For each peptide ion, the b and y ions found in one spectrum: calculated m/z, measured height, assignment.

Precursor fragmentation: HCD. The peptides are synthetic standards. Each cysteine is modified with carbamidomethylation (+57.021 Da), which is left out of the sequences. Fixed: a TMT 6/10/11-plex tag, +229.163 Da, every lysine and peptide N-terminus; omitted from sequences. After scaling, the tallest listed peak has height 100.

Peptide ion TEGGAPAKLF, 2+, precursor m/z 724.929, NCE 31
[166.086:4] = y1
[331.218:29] = b1
[460.260:39] = b2
[517.282:11] = b3
[574.303:26] = b4
[585.848:100] = b8++
[636.428:16] = y3
[642.390:86] = b9++
[645.341:69] = b5
[742.393:5] = b6
[804.518:92] = y5
[813.430:16] = b7
[875.555:8] = y6
[932.577:8] = y7
[989.598:47] = y8
[1118.641:30] = y9

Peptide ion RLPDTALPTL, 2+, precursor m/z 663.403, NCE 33
[132.102:1] = y1
[233.150:17] = y2
[330.202:100] = y3
[386.271:5] = b1
[406.745:6] = b5++
[442.264:28] = b6++
[443.286:7] = y4
[498.806:87] = b7++
[547.332:26] = b8++
[597.856:32] = b9++
[615.371:1] = y6
[711.435:15] = b4
[812.483:2] = b5
[883.520:19] = b6
[996.604:79] = b7
[1194.704:2] = b9

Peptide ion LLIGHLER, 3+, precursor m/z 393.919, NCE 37
[175.119:37] = y1
[277.656:21] = y4++
[304.162:19] = y2
[306.167:6] = y5++
[343.254:100] = b1
[362.709:1] = y6++
[417.246:53] = y3
[419.251:1] = y7++
[456.338:88] = b2
[554.305:11] = y4
[569.422:13] = b3
[611.326:31] = y5
[626.444:25] = b4
[724.410:5] = y6
[837.494:3] = y7

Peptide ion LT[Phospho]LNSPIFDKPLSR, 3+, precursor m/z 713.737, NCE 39
[175.119:17] = y1
[262.151:4] = y2
[343.254:17] = b1
[415.276:100] = y5++
[472.288:18] = y4
[472.790:3] = y6++
[524.268:2] = b2
[546.324:5] = y7++
[651.393:14] = y9++
[694.909:7] = y10++
[751.395:2] = b4
[751.930:5] = y11++
[808.472:7] = y12++
[829.546:13] = y5
[838.427:1] = b5
[944.573:9] = y6
[1091.641:6] = y7
[1204.725:2] = y8
[1301.778:5] = y9
[1388.810:2] = y10
[1502.853:1] = y11

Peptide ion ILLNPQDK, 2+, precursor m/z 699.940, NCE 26
[343.254:51] = b1
[376.276:77] = y1
[456.338:47] = b2
[491.303:9] = y2
[528.816:3] = y7++
[569.422:52] = b3
[619.361:5] = y3
[683.465:80] = b4
[716.414:100] = y4
[830.457:54] = y5
[908.577:7] = b6
[943.541:36] = y6
[1023.604:54] = b7
[1056.625:50] = y7